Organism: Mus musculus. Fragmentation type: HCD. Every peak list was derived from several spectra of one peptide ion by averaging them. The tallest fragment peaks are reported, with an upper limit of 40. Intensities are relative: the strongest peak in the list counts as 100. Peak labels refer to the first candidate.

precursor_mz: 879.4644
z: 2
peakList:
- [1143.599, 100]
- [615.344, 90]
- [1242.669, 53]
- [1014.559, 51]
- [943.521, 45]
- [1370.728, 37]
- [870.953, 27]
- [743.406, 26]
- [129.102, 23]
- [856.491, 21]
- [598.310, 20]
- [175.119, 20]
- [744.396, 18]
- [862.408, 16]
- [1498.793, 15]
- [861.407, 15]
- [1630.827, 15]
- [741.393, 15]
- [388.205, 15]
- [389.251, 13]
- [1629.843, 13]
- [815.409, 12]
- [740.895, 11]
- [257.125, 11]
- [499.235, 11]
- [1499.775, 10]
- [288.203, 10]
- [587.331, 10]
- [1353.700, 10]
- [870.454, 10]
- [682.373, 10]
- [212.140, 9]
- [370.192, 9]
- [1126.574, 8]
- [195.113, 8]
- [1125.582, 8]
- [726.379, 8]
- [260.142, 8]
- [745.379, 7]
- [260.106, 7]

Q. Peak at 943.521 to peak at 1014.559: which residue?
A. The spacing of 71.038 matches alanine (A), whose residue mass is 71.037.

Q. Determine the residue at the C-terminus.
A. R, that is, arginine.

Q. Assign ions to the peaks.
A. 175.119: y1+, 257.125: QQ internal, 260.106: MQ internal, 260.142: b2+, 288.203: y2+, 370.192: b3-H2O+, 388.205: b3+, 389.251: y3+, 499.235: b4-NH3+, 740.895: y13-H2O++, 741.393: y13-H2O++ isotope, 743.406: y6+, 815.409: b7+, 856.491: y7+, 870.454: p-H2O++, 870.953: p-NH3++, 943.521: y8+, 1014.559: y9+, 1125.582: b10-H2O+, 1126.574: b10-H2O+ isotope, 1242.669: y11+, 1353.700: y12-NH3+, 1370.728: y12+, 1498.793: y13+, 1499.775: y13+ isotope, 1629.843: y14+, 1630.827: y14+ isotope

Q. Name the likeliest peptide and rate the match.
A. KMQQVEASLQPETLR, 99%